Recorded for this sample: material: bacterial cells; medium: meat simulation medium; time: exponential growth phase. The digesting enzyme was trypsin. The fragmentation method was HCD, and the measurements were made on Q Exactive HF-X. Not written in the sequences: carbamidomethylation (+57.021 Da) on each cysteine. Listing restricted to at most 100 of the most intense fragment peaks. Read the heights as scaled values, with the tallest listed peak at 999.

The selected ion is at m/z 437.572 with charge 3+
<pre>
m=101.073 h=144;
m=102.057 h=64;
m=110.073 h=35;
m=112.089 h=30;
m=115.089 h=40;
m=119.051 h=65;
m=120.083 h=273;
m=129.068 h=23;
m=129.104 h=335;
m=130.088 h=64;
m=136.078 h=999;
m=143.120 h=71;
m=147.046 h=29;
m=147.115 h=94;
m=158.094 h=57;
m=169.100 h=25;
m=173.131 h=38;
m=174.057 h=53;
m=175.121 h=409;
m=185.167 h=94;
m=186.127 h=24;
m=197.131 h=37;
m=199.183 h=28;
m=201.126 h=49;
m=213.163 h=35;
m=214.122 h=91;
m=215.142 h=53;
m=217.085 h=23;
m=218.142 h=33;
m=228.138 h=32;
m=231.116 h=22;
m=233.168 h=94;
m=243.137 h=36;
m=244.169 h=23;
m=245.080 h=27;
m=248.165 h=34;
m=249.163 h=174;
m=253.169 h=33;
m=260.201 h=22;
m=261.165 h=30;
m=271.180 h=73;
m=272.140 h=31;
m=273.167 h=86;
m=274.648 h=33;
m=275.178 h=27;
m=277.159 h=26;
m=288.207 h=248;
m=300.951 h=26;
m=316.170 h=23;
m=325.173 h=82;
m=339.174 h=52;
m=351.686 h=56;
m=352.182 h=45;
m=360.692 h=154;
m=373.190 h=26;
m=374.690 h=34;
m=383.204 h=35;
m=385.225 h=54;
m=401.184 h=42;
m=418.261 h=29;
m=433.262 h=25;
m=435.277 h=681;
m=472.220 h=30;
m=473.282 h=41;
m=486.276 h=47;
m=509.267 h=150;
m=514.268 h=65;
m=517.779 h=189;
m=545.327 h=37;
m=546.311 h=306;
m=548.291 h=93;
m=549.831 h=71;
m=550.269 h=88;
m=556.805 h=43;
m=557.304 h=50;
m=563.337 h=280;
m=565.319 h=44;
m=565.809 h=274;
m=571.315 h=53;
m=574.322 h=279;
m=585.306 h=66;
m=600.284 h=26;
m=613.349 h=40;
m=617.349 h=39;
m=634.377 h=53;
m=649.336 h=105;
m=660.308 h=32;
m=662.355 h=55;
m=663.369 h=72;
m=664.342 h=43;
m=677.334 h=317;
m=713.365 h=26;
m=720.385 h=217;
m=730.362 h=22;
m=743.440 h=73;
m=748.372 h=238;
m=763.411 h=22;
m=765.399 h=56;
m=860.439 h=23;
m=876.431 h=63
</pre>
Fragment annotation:
mz,ion
136.078,immonium Y
435.277,y_3
175.121,y_1
677.334,b_5
546.311,y_4-NH3
563.337,y_4
574.322,y_9++
565.809,y_9-NH3++
120.083,immonium F
288.207,y_2
748.372,b_6
517.779,y_8++
249.163,a_2
509.267,y_8-NH3++
101.073,immonium Q
649.336,a_5
233.168,internal FI-CO
548.291,b_4
271.180,y_2-NH3
514.268,internal LRDE
102.057,immonium E
876.431,b_7
158.094,y_1-NH3
385.225,internal LRD
634.377,y_5
339.174,b_5++
565.319,y_9-H2O++
401.184,internal RDE
617.349,y_5-NH3
545.327,y_4-H2O
374.690,b_6++
274.648,b_4++
218.142,y_3++
660.308,b_5-NH3
272.140,internal RD
472.220,internal RDEA
261.165,internal FI
112.089,immonium R-NH3
245.080,internal DE
277.159,b_2
433.262,b_3
217.085,internal DE-CO
860.439,y_7-H2O
730.362,b_6-H2O
Likeliest peptide: YLRDEAQFIR
Conf.: near certain, 99%
Mods: none
Molecular formula: C59H91N17O17
Calculated monoisotopic mass: 1309.6779 Da
Source protein: Inosine-5'-monophosphate dehydrogenase (guaB, A0A2R8A4L3)
Protein's organism: Carnobacterium divergens
Measured neutral mass: 1309.694 Da
Order not fixed by the main ion series: none